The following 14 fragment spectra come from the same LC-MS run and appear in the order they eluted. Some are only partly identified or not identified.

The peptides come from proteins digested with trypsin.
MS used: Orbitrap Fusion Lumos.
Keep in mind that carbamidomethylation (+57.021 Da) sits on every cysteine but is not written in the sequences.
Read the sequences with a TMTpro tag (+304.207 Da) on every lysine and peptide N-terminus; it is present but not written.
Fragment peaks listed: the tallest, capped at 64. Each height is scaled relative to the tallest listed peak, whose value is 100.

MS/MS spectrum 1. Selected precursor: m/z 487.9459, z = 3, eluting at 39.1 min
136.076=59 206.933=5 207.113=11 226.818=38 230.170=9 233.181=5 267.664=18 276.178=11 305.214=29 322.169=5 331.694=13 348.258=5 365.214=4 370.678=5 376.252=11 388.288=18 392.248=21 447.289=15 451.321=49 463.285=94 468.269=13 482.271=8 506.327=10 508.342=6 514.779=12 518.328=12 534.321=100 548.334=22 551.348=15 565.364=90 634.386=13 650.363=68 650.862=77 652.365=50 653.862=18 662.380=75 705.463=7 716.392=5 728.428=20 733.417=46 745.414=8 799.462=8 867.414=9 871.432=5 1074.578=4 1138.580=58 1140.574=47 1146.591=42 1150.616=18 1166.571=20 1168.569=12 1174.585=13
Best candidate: SAAQAYNK with an M+1 precursor [0.90]
Explained peaks: 451.321: y1, 565.364: y2, 728.428: y3, 799.462: y4, 392.248: b1, 463.285: b2, 534.321: b3, 662.380: b4, 733.417: b5, 548.334: y2-NH3, 716.392: b5-NH3, 506.327: a3, 634.386: a4, 136.076: imm(Y), 305.214: tag ion

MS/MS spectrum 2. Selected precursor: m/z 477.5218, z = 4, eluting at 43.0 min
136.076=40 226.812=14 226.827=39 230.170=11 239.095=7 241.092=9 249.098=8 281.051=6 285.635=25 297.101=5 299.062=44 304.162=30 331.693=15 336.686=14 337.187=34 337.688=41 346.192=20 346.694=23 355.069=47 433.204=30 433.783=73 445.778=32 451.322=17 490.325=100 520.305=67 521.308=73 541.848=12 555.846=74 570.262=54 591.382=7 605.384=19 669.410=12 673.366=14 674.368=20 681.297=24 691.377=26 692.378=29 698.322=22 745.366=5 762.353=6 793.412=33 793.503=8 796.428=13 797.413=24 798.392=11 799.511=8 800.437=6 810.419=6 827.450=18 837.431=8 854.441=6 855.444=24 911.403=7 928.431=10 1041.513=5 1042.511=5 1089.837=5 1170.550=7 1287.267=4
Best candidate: KELMVQHEER [0.99]
Explained peaks: 304.162: y2, 433.204: y3, 570.262: y4, 285.635: y4(2+), 698.322: y5, 928.431: y7, 1041.513: y8, 1170.550: y9, 433.783: b2(2+), 490.325: b3(2+), 555.846: b4(2+), 605.384: b5(2+), 669.410: b6(2+), 681.297: y5-NH3, 911.403: y7-NH3, 1042.511: y8 isotope

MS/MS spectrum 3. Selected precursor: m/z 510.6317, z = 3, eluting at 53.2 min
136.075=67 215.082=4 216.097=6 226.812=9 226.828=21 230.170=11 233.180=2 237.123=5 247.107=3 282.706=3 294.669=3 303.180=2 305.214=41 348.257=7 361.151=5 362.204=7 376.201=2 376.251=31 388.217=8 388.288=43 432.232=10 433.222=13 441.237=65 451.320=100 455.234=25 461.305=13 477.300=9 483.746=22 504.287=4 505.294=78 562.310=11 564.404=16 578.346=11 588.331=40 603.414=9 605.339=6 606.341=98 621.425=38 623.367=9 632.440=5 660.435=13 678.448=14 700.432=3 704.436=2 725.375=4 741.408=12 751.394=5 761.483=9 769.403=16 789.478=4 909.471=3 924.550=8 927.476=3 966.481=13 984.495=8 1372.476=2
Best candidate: none found

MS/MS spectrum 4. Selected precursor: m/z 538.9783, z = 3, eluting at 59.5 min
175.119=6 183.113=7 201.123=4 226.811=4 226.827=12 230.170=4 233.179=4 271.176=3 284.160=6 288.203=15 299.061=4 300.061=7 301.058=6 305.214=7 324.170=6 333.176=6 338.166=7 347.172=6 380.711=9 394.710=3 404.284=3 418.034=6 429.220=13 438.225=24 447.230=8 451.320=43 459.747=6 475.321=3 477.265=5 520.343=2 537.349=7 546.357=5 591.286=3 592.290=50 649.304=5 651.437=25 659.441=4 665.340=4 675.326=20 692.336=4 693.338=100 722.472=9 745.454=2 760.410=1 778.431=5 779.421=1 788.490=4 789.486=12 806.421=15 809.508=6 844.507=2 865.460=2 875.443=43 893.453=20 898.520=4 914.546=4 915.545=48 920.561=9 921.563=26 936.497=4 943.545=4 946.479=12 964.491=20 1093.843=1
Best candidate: S(+27.99)GDTLSAISK [0.85]; alternatively something else [0.15]
Explained peaks: 451.320: y1, 651.437: y3, 722.472: y4, 809.508: y5, 477.265: b2, 592.290: b3, 693.338: b4, 806.421: b5, 893.453: b6, 964.491: b7, 520.343: y2-H2O, 675.326: b4-H2O, 875.443: b6-H2O, 946.479: b7-H2O, 665.340: a4, 778.431: a5, 865.460: a6, 936.497: a7, 183.113: int LS-H2O, 201.123: int LS, 305.214: tag ion

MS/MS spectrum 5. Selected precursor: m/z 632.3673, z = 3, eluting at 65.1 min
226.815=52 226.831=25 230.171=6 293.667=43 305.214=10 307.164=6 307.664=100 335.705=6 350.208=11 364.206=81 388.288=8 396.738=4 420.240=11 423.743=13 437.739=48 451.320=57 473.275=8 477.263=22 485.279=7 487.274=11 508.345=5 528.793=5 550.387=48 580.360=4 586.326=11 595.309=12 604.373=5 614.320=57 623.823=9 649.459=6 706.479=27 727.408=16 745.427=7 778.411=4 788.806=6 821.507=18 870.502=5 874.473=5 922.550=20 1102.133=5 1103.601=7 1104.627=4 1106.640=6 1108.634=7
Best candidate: N(+0.98)GHLFVTDGVVK [0.99]
Explained peaks: 451.320: y1, 550.387: y2, 649.459: y3, 706.479: y4, 821.507: y5, 922.550: y6, 420.240: b1, 477.263: b2, 614.320: b3, 307.664: b3(2+), 727.408: b4, 364.206: b4(2+), 874.473: b5, 437.739: b5(2+), 487.274: b6(2+), 595.309: b8(2+), 623.823: b9(2+), 528.793: b7-H2O(2+), 586.326: a3, 305.214: tag ion

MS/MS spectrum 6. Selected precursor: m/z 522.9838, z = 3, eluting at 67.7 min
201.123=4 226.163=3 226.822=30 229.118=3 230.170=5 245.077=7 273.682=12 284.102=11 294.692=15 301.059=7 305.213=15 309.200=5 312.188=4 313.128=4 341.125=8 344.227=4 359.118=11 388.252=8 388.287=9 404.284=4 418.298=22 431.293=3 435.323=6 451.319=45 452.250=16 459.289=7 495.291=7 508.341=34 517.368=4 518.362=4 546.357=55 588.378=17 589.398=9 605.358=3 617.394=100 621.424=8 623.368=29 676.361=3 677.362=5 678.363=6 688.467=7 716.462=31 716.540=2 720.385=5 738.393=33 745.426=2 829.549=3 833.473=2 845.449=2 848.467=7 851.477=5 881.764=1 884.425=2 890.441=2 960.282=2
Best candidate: LQAVLDN(+0.98)GK [0.99]
Explained peaks: 451.319: y1, 226.163: y1(2+), 508.341: y2, 623.368: y3, 312.188: y3(2+), 738.393: y4, 851.477: y5, 418.298: b1, 546.357: b2, 617.394: b3, 716.462: b4, 829.549: b5, 605.358: y3-H2O, 720.385: y4-H2O, 833.473: y5-H2O, 518.362: a2, 589.398: a3, 688.467: a4, 201.123: int LD-CO, 229.118: int LD, 305.213: tag ion

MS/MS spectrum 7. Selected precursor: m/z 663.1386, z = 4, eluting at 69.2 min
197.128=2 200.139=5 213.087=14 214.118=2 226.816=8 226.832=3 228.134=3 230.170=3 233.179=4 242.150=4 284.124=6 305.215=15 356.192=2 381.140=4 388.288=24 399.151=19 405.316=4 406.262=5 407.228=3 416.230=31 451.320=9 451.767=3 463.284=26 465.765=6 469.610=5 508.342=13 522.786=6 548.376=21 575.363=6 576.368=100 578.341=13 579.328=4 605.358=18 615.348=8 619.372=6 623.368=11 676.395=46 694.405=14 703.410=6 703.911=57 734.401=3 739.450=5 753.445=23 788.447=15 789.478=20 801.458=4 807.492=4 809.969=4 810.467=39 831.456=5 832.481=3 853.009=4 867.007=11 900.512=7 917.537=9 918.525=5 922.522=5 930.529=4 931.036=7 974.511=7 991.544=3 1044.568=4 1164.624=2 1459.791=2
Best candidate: no confident match

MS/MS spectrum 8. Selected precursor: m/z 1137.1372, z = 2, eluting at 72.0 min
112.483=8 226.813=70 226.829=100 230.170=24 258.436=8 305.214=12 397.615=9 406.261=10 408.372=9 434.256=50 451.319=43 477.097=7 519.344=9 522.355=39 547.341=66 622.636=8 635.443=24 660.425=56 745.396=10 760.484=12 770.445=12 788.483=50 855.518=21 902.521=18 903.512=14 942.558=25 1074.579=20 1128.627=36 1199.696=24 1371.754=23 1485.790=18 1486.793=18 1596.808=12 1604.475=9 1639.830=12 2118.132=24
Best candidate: EIIQNGN(+0.98)GSISGYLAK [0.85]; alternatively EIIQN(+0.98)GNGSISGYLAK [0.10]
Same sequence; the site is what is uncertain.
Explained peaks (top candidate): 451.319: y1, 522.355: y2, 635.443: y3, 855.518: y5, 942.558: y6, 1199.696: y9, 1371.754: y11, 1485.790: y12, 434.256: b1, 547.341: b2, 660.425: b3, 788.483: b4, 902.521: b5, 1074.579: b7, 1596.808: y13-NH3, 406.261: a1, 519.344: a2, 760.484: a4, 1128.627: precursor-NH3(2+), 305.214: tag ion, 1486.793: y12 isotope

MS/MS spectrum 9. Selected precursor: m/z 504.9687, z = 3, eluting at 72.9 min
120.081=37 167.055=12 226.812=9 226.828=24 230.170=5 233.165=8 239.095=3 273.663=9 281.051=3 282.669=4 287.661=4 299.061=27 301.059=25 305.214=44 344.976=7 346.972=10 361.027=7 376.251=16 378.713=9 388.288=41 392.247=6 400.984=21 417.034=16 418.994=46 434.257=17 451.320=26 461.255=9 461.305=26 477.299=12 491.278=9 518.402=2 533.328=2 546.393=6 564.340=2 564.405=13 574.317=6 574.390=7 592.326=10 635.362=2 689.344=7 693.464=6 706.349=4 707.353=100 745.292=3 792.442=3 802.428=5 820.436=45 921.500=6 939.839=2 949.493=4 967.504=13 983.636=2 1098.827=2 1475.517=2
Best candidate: none found

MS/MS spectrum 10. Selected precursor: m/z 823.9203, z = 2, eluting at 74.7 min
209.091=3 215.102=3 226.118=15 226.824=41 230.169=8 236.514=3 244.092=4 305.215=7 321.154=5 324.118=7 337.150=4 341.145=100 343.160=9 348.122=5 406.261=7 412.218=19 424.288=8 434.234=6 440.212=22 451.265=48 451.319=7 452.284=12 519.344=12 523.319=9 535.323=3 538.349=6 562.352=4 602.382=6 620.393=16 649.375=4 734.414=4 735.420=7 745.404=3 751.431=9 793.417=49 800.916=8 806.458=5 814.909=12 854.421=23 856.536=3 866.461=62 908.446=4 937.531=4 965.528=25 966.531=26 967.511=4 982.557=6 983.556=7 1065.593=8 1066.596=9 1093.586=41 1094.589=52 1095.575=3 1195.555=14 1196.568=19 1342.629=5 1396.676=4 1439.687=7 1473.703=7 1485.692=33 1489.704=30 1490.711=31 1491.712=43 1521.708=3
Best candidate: FATS(+27.99)DLNDLYR [0.55]; alternatively FAT(+27.99)SDLNDLYR [0.35]
Same sequence; the site is what is uncertain.
Explained peaks (top candidate): 451.265: y3, 793.417: y6, 908.446: y7, 1195.555: y10, 452.284: b1, 523.319: b2, 854.421: b5, 967.511: b6, 1196.568: b8, 321.154: y2-NH3, 434.234: y3-NH3, 424.288: a1, 814.909: precursor-H2O(2+), 343.160: int DLN, 305.215: tag ion

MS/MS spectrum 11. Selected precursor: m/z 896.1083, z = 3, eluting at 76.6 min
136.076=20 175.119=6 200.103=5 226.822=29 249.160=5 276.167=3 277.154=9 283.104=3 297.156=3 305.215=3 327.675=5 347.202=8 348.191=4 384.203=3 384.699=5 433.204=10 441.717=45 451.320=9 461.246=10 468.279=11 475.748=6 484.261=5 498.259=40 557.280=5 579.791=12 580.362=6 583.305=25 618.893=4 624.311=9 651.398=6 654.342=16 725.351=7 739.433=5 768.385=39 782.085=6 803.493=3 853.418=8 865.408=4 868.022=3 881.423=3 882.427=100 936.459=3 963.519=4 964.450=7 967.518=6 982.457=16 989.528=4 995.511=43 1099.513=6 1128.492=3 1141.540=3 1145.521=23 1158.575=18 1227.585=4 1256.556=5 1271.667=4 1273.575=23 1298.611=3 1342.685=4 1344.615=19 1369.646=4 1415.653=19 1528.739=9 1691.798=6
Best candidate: YDANNIYLAAQYT(+27.99)QTYNATR [0.90]
Explained peaks: 175.119: y1, 276.167: y2, 347.202: y3, 461.246: y4, 624.311: y5, 725.351: y6, 853.418: y7, 982.457: y8, 1145.521: y9, 1273.575: y10, 1344.615: y11, 1415.653: y12, 1528.739: y13, 1691.798: y14, 468.279: b1, 583.305: b2, 654.342: b3, 768.385: b4, 882.427: b5, 995.511: b6, 1158.575: b7, 1271.667: b8, 1342.685: b9, 964.450: y8-H2O, 1128.492: y9-NH3, 1256.556: y10-NH3, 865.408: b5-NH3, 1141.540: b7-NH3, 967.518: a6, 200.103: int AQ, 249.160: int IY-CO, 277.154: int IY, 348.191: int YLA, 136.076: imm(Y), 305.215: tag ion

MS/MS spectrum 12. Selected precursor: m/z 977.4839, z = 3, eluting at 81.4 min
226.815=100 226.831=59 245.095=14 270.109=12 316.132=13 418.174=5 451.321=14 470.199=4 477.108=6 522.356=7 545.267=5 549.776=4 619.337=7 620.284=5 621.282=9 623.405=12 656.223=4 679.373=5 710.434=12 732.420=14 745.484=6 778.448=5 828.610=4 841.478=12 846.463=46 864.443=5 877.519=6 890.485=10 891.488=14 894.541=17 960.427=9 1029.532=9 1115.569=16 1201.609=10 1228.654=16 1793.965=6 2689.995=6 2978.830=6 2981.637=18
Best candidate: ENALNPGDLPM(+15.99)AWGN(+0.98)GMMSTAK [0.85]; alternatively something else [0.15]
Explained peaks: 451.321: y1, 522.356: y2, 623.405: y3, 710.434: y4, 841.478: y5, 1029.532: y7, 619.337: b3, 732.420: b4, 846.463: b5, 1115.569: b8, 1228.654: b9, 270.109: int PGD, 316.132: int PM(+15.99)A

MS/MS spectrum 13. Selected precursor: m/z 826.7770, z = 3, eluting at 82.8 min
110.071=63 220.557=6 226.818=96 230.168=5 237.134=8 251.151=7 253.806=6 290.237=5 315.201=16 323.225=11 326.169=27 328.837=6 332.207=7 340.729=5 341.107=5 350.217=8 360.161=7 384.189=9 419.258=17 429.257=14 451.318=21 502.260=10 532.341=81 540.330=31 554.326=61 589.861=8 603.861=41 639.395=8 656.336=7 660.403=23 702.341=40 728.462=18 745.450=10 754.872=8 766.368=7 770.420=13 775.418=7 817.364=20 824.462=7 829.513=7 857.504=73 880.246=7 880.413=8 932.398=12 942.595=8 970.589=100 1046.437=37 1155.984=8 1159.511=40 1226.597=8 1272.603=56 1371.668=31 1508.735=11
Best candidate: NIPVELHVLLNDDAETPT(+27.99)R [0.75]; alternatively NIPVELHVLLNDDAET(+27.99)PTR [0.10]; alternatively something else [0.15]
Same sequence; the site is what is uncertain.
Explained peaks (top candidate): 502.260: y4, 702.341: y6, 817.364: y7, 932.398: y8, 1046.437: y9, 1159.511: y10, 1272.603: y11, 1371.668: y12, 1508.735: y13, 754.872: y13(2+), 419.258: b1, 532.341: b2, 728.462: b4, 857.504: b5, 970.589: b6, 554.326: b7(2+), 603.861: b8(2+), 660.403: b9(2+), 384.189: y3-NH3, 829.513: a5, 942.595: a6, 237.134: int HV, 251.151: int LH, 326.169: int PVE, 350.217: int LHV, 110.071: imm(H)

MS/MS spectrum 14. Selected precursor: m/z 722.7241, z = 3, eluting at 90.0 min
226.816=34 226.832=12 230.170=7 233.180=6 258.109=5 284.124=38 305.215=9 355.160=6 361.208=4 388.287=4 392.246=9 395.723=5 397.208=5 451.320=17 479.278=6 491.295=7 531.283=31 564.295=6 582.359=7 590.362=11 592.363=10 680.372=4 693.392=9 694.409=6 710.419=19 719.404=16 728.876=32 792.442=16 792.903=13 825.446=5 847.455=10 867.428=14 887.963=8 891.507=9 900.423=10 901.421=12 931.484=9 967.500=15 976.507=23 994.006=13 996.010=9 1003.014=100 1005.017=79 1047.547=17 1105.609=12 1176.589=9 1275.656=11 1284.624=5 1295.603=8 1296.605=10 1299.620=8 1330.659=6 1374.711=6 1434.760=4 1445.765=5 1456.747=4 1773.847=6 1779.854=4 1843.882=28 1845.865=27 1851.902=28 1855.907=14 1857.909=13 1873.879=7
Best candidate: SSLEAVVDTLDQMK + a sodium ion in place of a proton (+21.982 Da) (site open) [0.90]
Explained peaks: 451.320: y1, 582.359: y2, 710.419: y3, 531.283: y6(2+), 1176.589: y7, 1275.656: y8, 1374.711: y9, 1445.765: y10, 887.963: y13(2+), 392.246: b1, 479.278: b2, 592.363: b3, 792.442: b5, 891.507: b6, 1105.609: b8, 1456.747: b11, 693.392: y3-NH3, 305.215: tag ion